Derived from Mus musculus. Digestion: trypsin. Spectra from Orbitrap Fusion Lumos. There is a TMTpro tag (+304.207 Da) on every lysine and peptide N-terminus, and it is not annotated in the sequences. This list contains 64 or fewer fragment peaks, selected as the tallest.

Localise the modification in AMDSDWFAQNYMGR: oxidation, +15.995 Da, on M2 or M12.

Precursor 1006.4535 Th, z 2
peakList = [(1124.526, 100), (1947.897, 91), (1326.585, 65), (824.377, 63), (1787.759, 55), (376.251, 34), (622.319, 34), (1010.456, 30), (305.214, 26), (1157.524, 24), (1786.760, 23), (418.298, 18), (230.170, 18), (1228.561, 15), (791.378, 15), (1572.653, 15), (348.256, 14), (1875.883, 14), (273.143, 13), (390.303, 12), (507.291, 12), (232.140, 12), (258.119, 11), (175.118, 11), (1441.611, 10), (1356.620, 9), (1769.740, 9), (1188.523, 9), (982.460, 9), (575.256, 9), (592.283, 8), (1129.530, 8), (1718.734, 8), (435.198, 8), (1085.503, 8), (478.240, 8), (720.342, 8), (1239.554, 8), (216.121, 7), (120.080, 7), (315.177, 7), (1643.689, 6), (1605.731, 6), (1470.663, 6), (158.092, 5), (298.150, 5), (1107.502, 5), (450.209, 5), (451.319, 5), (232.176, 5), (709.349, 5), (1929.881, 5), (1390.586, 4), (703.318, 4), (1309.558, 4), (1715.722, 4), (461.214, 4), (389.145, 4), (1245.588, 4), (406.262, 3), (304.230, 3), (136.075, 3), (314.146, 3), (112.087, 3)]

M12 bears the modification, and the peptide is AMDSDWFAQNYM[Oxidation]GR. For b3 at 622.319, b5 at 824.377 and b6 at 1010.456, M12 gives a match and placement on M2 gives none.

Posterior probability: 99%
Fragment matches:
- 1124.526: y9-CH4SO
- 1326.585: y11-CH4SO
- 824.377: b5
- 376.251: b1
- 622.319: b3
- 1010.456: b6
- 305.214: tag ion
- 1157.524: b7
- 1228.561: b8
- 791.378: y7-CH4SO
- 1572.653: y13-CH4SO
- 348.256: a1
- 507.291: b2
- 232.140: y2
- 175.118: y1
- 1441.611: y12-CH4SO
- 1356.620: b9
- 1188.523: y9
- 982.460: a6
- 592.283: y5-CH4SO
- 1129.530: a7
- 478.240: y4-CH4SO
- 720.342: y6-CH4SO
- 1239.554: y10-CH4SO
- 120.080: immonium F
- 315.177: y3-CH4SO
- 1470.663: b10
- 158.092: y1-NH3
- 709.349: b4
- 1390.586: y11
- 461.214: int(FAQN)
- 389.145: int(SDW)
- 136.075: immonium Y
- 314.146: int(AQN)
- 112.087: immonium R-NH3